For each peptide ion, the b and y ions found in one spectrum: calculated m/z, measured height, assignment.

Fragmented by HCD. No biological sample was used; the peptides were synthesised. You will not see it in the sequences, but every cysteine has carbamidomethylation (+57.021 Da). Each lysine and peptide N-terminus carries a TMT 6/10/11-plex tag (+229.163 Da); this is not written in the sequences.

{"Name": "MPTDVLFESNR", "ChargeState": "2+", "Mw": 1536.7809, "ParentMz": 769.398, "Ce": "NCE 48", "mass": [175.119, 289.162, 361.211, 376.194, 458.263, 505.237, 559.311, 652.305, 674.338, 765.389, 773.406, 864.457, 886.491, 979.484, 1080.532, 1177.585], "ab": [81, 15, 86, 50, 2, 9, 4, 9, 100, 8, 21, 21, 7, 3, 2, 4], "label": ["y1+", "y2+", "b1+", "y3+", "b2+", "y4+", "b3+", "y5+", "b4+", "y6+", "b5+", "y7+", "b6+", "y8+", "y9+", "y10+"]}

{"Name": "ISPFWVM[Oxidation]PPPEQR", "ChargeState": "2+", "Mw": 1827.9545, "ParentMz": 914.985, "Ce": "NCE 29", "mass": [175.119, 303.178, 343.254, 430.286, 626.326, 674.407, 723.378, 860.487, 870.414, 959.555, 969.482, 1106.591, 1399.683, 1486.715], "ab": [22, 56, 100, 100, 11, 22, 89, 33, 11, 33, 11, 33, 11, 11], "label": ["y1+", "y2+", "b1+", "b2+", "y5+", "b4+", "y6+", "b5+", "y7+", "b6+", "y8+", "b7+", "y11+", "y12+"]}

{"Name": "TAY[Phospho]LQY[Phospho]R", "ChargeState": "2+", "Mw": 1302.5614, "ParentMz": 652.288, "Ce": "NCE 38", "mass": [175.119, 331.218, 402.255, 418.149, 546.207, 645.285, 659.291, 758.369, 886.427, 902.321, 973.358, 1129.457], "ab": [100, 47, 45, 41, 18, 67, 28, 37, 39, 12, 24, 17], "label": ["y1+", "b1+", "b2+", "y2+", "y3+", "b3+", "y4+", "b4+", "b5+", "y5+", "y6+", "b6+"]}